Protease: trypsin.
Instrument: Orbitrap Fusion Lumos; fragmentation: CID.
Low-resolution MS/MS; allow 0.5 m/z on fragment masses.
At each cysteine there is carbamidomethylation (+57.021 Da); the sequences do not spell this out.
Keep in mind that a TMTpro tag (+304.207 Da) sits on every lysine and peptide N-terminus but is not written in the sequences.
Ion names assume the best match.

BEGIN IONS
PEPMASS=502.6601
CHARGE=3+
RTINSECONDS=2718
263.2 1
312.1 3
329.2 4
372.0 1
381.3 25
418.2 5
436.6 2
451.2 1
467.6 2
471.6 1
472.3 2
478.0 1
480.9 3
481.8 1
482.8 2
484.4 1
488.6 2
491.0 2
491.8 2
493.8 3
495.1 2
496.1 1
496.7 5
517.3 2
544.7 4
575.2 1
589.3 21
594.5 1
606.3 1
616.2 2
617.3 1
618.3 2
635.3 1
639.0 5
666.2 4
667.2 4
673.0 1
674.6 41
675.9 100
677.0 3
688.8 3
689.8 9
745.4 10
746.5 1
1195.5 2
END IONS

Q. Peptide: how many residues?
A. The peptide is 8 residues long.

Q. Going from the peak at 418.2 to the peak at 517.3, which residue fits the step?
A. Gap: 99.1 | Match: valine (V) | Residue mass: 99.1

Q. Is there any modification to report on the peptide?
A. None to report.

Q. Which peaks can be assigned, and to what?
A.
ion	m/z
y3	329.2
y4++	381.3
y7++	544.7
b1	418.2
b2	517.3
b4	745.4
b5++	589.3
y3-NH3	312.1
parent-H2O+++	496.7
b4 iso1	746.5

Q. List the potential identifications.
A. IVVEKPGR
Conf.: almost certain

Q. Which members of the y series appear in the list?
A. y3, y4 and y7.

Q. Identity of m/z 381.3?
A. The peak at m/z 381.3 is assigned to y4++, which represents the last 4 residues (KPGR), charge 2+.

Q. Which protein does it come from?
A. Titin (TTN, Q8WZ42), residues 12177 to 12184.

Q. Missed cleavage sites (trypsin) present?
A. Missed cleavages: none.